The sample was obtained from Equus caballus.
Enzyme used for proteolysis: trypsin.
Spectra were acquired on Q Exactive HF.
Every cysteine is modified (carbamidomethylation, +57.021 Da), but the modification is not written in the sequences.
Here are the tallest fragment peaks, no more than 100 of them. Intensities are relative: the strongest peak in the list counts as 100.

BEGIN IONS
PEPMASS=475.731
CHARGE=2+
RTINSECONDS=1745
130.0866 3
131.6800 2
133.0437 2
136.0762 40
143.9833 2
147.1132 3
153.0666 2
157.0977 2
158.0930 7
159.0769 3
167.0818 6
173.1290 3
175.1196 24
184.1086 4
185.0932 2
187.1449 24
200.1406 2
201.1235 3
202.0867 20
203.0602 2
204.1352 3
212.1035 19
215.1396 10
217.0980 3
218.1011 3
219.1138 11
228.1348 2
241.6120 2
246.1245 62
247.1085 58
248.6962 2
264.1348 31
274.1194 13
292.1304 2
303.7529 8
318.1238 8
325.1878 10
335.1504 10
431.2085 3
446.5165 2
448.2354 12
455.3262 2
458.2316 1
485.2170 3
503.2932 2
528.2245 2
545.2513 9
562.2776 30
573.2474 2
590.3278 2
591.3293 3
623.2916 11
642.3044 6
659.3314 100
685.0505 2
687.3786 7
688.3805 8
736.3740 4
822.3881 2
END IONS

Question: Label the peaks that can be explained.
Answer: 175.1196 -> y1 +R | 335.1504 -> y2 +C | 448.2354 -> y3 +L | 562.2776 -> y4 +N | 659.3314 -> y5 +P | 822.3881 -> y6 +Y | 292.1304 -> b2 +QY | 158.0930 -> y1-NH3 | 318.1238 -> y2-NH3 | 431.2085 -> y3-NH3 | 545.2513 -> y4-NH3 | 642.3044 -> y5-NH3 | 274.1194 -> b2-H2O | 485.2170 -> b4-H2O | 264.1348 -> a2 | 184.1086 -> int PN-CO | 200.1406 -> int NL-CO | 212.1035 -> int PN | 228.1348 -> int NL | 325.1878 -> int PNL | 133.0437 -> Imm-C(cam) | 136.0762 -> Imm-Y

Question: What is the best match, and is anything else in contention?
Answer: QYPNLCR [very high]